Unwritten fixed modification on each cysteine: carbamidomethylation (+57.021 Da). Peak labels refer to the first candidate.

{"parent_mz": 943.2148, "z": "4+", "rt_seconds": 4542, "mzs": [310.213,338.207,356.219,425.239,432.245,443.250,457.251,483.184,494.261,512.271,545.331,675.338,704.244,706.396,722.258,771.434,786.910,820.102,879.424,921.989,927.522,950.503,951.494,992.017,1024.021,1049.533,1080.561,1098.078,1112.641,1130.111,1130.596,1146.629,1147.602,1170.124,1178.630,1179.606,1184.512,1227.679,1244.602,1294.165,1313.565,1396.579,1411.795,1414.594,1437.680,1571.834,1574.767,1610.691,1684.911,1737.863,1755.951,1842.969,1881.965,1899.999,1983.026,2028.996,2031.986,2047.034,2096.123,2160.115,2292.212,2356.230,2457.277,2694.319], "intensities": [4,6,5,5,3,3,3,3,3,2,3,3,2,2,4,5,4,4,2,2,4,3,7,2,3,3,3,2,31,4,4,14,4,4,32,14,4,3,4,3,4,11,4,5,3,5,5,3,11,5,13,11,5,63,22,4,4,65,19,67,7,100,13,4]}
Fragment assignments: 432.245 y4, 545.331 y5, 771.434 y7, 927.522 y8, 1112.641 y10, 1227.679 y11, 1411.795 y13, 706.396 y13^2, 1571.834 y14, 1684.911 y15, 1755.951 y16, 1842.969 y17, 921.989 y17^2, 1899.999 y18, 950.503 y18^2, 2047.034 y19, 1024.021 y19^2, 2160.115 y20, 1080.561 y20^2, 1130.111 y21^2, 2356.230 y22, 1178.630 y22^2, 2457.277 y23, 356.219 b3, 443.250 b4, 1184.512 b11, 1313.565 b12, 1414.594 b13, 1610.691 b15, 1881.965 y18-H2O, 1983.026 y19-CH4SO, 2028.996 y19-H2O, 992.017 y19-CH4SO^2, 2096.123 y20-CH4SO, 1146.629 y22-CH4SO^2, 1170.124 y22-NH3^2, 338.207 b3-H2O, 425.239 b4-H2O, 512.271 b5-H2O, 675.338 b6-H2O, 879.424 b8-H2O, 1396.579 b13-H2O, 310.213 int(PVI), 457.251 int(PVIM(ox)), 483.184 int(YGFD)
Peptide matches:
1. ELLSSYGFDGDETPVIM(ox)GSALCALDGKRPEIGVEK (prob. 0.99)
Monoisotopic mass: 3768.8226 Da
Bonds covered: 20 of 34
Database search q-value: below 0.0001
Observed mass: 3768.830 Da
Residues whose order the peaks leave open: E1-L3, S5-D11, A23-L24, G26-K27, P29-E30, G32-K35

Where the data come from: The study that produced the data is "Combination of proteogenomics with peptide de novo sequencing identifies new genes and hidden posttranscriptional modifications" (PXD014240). The sample is from Sordaria macrospora. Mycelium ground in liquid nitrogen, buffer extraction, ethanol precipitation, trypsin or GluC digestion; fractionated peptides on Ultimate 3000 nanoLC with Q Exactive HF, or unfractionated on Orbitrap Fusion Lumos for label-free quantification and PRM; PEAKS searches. Experimental condition: strain: R19027 (wild type); genotype: wild type; genome: PRJNA391581; material: mycelium; time: 7 days; medium: BMM liquid medium; method: trypsin digestion, pH 8. Proteins were subjected to digestion with trypsin.